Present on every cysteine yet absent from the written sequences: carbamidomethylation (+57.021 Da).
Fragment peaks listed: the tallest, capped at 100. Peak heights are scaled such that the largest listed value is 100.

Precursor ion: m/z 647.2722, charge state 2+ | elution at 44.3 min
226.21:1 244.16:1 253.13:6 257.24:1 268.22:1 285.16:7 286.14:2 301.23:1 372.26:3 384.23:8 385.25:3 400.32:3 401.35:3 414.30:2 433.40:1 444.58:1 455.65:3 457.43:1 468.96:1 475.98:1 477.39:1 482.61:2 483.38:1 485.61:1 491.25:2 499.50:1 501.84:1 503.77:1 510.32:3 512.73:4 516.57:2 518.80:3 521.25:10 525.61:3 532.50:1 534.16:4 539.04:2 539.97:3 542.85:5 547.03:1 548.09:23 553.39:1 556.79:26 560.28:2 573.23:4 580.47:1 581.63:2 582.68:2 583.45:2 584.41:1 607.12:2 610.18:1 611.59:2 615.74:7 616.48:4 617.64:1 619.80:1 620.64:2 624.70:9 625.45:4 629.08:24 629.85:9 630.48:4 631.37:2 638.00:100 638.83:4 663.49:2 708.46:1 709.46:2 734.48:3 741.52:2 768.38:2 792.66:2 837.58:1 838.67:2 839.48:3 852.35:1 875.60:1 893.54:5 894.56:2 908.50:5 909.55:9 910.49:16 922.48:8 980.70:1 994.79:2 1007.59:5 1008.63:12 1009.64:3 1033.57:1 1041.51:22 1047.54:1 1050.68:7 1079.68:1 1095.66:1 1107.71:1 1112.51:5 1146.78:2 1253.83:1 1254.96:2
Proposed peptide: NEQGMAHAAMAY [near certain, 99%]
Mods: none | Matched intensity: 47% | Backbone bonds with an ion: 7 of 11 | Organism: Bacillus subtilis | Measured neutral mass: 1292.530 Da | Cleavage: one end was not made by the enzyme
Annotation: [(253.13, "y2"), (372.26, "b3"), (384.23, "y3"), (385.25, "y3 iso1"), (401.35, "a4"), (521.25, "b10++"), (556.79, "b11++"), (638.00, "parent-H2O++"), (734.48, "y7"), (768.38, "b7"), (839.48, "b8"), (893.54, "b9-NH3"), (894.56, "b9-NH3 iso1"), (910.49, "b9"), (922.48, "y9"), (1041.51, "b10"), (1112.51, "b11")]

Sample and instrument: Taxonomy: Bacillus subtilis subsp. subtilis str. 168. Experimental condition: strain: 168 trp+; material: cells; extract: trypsin digest; method: LTQ Orbitrap Elite, CID. Proteins were subjected to digestion with trypsin. Fragmentation | CID. Fragments were measured at unit resolution, so match them within 0.5 m/z.